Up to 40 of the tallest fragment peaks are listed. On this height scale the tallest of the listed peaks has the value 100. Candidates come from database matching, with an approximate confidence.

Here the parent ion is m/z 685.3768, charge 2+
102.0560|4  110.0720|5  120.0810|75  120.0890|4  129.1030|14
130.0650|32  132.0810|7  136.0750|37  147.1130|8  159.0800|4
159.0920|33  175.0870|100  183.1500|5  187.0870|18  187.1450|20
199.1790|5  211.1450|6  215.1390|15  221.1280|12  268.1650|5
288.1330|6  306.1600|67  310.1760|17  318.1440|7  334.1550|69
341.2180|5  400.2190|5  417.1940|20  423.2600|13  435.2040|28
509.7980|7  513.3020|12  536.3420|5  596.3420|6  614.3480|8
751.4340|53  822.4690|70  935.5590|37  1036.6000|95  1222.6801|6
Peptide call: FWTLAGSALLYK (near certain, 99%)
Modifications: none
Share of listed intensity explained: 74%
Bonds covered: 9 of 11
Protein match: Echinoderm microtubule-associated protein-like 6 (Eml6, Q5SQM0)
Taxon: Mus musculus
Precursor neutral mass: 1368.739 Da
Residues whose order the peaks leave open: G6-A8
Peak identities: y10+ 1036.60 | immonium F 120.08 | y8+ 822.47 | b2+ 334.16 | a2+ 306.16 | y7+ 751.43 | immonium Y 136.08 | y9+ 935.56 | immonium W 159.09 | b3+ 435.20 | internal TL-CO 187.15 | b3-H2O+ 417.19 | y2+ 310.18 | internal TL 215.14 | y1-H2O+ 129.10 | y3+ 423.26 | y1+ 147.11 | y10-H2O++ 509.80 | internal WT 288.13 | y11+ 1222.68 | y4+ 536.34

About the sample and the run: The sample originates from Mus musculus. Experimental condition: material: brain. Digested with trypsin. Tandem mass spectra were obtained on Q Exactive.